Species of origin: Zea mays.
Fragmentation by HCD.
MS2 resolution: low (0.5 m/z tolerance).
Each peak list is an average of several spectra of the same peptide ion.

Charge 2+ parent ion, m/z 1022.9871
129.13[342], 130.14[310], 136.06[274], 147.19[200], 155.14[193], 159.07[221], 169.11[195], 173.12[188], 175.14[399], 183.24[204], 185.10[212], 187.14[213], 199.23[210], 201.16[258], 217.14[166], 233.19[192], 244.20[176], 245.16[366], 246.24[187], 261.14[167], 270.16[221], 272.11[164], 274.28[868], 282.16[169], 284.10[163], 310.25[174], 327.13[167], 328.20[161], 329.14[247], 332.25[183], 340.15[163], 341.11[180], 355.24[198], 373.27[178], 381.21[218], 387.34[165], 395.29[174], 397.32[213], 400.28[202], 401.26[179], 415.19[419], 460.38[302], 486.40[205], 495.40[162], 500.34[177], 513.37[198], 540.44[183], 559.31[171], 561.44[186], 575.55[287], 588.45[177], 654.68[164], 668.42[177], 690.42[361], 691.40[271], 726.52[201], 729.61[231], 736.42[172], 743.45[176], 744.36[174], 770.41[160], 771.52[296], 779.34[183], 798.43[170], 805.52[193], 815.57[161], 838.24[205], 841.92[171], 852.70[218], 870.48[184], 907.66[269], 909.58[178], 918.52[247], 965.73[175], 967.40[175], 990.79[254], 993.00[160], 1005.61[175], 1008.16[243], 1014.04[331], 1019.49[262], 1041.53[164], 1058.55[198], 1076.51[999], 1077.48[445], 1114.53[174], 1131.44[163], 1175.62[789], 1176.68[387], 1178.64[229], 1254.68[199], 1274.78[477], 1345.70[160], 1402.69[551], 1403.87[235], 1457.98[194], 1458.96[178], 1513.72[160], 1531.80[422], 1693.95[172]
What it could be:
  DELGVEGAVVGTLDDDADVR - 0.99
Modifications: none
Formula: C84H137N23O36
Theoretical neutral mass: 2043.9597 Da
Matched intensity: 43%
Residues whose order the peaks leave open: L3-G4, A17-D18
Fragment matches:
  175.14 y1
  217.14 a2
  245.16 b2
  274.28 y2
  340.15 b3-H2O
  387.34 a4
  397.32 b4-H2O
  415.19 b4
  460.38 y4
  486.40 a5
  588.45 y11(2+)
  690.42 y6
  743.45 a8
  771.52 b8
  805.52 y7
  870.48 b9
  918.52 y8
  965.73 y19(2+)
  1014.04 precursor-H2O(2+)
  1019.49 y9
  1058.55 y10-H2O
  1076.51 y10
  1077.48 y10 13C
  1175.62 y11
  1176.68 y11 13C
  1274.78 y12
  1345.70 y13
  1402.69 y14
  1403.87 y14 13C
  1531.80 y15